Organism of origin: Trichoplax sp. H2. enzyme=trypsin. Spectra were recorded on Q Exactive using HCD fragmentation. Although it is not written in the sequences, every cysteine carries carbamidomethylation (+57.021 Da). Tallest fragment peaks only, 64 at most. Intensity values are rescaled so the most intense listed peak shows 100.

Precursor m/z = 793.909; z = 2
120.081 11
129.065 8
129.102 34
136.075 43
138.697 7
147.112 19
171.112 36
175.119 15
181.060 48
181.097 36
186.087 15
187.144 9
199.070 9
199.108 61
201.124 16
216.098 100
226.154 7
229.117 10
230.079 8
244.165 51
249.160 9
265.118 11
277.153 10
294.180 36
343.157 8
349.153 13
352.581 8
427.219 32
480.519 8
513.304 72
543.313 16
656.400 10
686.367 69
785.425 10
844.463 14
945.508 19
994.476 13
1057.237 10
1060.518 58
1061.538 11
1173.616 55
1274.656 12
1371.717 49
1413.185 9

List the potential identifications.
SQPTIDTSMLPTAPK (confidence 99%)

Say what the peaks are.
b2	216.098
y5	513.304
y13++	686.367
int(PT)	199.108
y11	1173.616
y2	244.165
y13	1371.717
int(PT-H2O)	181.097
int(PT-CO)	171.112
y1-H2O	129.102
int(PTID)	427.219
y9	945.508
y1	147.112
int(ID-CO)	201.124
y8	844.463
y12	1274.656
int(ID)	229.117
b2-NH3	199.070
y2-H2O	226.154

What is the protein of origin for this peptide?
RRM domain-containing protein (TRIADDRAFT_53556, B3RPI6, Trichoplax adhaerens), residues 59 to 73.

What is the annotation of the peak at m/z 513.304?
The identity of the m/z 513.304 peak is y5: the last 5 residues (PTAPK), charge 1+.

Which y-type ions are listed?
y1, y2, y5, y8, y9, y11, y12 and y13.

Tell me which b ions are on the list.
b2.